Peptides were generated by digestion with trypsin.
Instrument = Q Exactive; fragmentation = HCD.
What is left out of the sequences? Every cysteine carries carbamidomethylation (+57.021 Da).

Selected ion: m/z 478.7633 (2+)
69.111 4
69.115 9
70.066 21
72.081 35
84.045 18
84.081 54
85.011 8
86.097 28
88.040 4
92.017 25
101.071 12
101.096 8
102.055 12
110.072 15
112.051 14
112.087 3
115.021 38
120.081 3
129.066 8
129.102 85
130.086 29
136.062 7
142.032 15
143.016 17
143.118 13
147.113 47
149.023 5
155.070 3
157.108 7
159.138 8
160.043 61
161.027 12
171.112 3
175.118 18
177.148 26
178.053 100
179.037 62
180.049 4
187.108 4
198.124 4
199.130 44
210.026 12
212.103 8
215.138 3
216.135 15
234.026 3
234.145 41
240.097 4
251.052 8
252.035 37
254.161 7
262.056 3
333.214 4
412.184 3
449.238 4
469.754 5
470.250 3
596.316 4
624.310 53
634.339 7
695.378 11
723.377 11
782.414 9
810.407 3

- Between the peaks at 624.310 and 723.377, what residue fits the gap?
  Here the gap is 99.067, a match for valine (V) with its residue mass of 99.068.

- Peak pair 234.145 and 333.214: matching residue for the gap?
  The difference is 99.069, which corresponds to valine (V), residue mass 99.068.

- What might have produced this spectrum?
  RPSPGEVSK
Est. probability: 0.98

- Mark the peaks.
  129.10 y_1-H2O | 84.08 Imm-K-NH3 | 624.31 b_6 | 147.11 y_1 | 234.15 y_2 | 72.08 Imm-V | 130.09 y_1-NH3 | 70.07 Imm-P | 84.05 Imm-E-H2O | 216.14 y_2-H2O | 102.06 Imm-E | 723.38 b_7 | 782.41 a_8 | 254.16 b_2 | 469.75 parent-H2O²⁺ | 333.21 y_3 | 596.32 a_6 | 112.09 Imm-R-NH3 | 470.25 parent-NH3²⁺ | 810.41 b_8

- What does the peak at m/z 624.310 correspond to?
  m/z 624.310 is identified as b_6, representing the first 6 residues (RPSPGE), charge 1+.

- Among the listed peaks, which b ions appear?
  b2, b6, b7 and b8.

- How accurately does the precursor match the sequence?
  That is an error of +3.5 ppm, since the calculated m/z is 478.7616.